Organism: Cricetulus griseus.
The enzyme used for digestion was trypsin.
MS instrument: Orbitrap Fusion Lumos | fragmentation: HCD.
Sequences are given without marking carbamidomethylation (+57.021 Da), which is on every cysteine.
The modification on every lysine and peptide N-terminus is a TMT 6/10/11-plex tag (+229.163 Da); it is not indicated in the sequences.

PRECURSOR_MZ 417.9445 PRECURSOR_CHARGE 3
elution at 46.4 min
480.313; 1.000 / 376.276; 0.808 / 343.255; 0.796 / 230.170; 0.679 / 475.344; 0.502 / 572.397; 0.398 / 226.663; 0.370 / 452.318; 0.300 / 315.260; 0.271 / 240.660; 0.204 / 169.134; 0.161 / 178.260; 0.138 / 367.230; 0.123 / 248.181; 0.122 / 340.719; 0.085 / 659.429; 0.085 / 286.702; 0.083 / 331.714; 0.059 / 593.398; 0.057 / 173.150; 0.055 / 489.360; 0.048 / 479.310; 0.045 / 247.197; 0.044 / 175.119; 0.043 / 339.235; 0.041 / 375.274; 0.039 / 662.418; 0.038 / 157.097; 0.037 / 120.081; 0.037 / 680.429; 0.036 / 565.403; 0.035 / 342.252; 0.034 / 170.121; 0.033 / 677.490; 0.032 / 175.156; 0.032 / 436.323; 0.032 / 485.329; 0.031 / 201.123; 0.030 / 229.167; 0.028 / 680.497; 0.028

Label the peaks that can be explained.
internal LS 201.12, whole tag 230.17, b2^2 240.66, y3^2 286.70, a1 315.26, b4-H2O^2 331.71, b4^2 340.72, b1 343.26, y1 376.28, a2 452.32, y2 475.34, b2 480.31, a3 565.40, y3 572.40, b3 593.40, y4 659.43, b4-H2O 662.42, b4 680.43

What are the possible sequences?
LHLSPVK (0.99)